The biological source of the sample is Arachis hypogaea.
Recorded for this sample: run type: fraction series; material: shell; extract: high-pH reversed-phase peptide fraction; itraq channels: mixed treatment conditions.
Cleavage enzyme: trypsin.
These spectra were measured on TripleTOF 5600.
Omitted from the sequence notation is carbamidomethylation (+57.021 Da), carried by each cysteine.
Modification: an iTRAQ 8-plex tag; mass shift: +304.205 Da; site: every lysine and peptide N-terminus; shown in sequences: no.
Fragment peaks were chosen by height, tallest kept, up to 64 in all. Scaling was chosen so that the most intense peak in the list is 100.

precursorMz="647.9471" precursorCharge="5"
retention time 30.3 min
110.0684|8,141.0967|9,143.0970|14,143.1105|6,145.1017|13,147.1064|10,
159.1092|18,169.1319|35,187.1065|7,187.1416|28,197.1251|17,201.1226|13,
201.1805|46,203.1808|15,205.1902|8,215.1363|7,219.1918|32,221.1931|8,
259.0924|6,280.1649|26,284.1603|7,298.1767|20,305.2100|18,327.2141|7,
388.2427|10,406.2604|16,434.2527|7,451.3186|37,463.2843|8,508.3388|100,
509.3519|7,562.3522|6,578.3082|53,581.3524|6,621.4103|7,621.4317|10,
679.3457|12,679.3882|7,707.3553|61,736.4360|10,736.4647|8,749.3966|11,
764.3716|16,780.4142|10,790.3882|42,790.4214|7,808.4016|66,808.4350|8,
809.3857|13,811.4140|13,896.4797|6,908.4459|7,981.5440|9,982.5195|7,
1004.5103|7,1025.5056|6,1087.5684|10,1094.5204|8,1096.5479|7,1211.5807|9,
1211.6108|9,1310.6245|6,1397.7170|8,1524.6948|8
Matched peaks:
SV internal	187.1065
VT internal	201.1226
TPV-H2O internal	280.1649
TPV internal	298.1767
GIR internal	327.2141
b1	406.2604
y1	451.3186
b2	463.2843
y2	508.3388
b3	578.3082
y3	621.4317
b4	707.3553
y4	736.4647
b5-H2O	790.3882
b5	808.4016
b7	1004.5103
b8-H2O	1087.5684
Proposed sequence: TGDETPVTISVDDGIRPNASVADLGK - 90%
Elemental formula: C124[13C]14H231N37[15N]2O49; Monoisotopic mass: 3234.7193 Da; Precursor error: -6.2 ppm; Explained intensity: 47%; Bonds covered: 10 of 25; Neutral mass: 3234.699 Da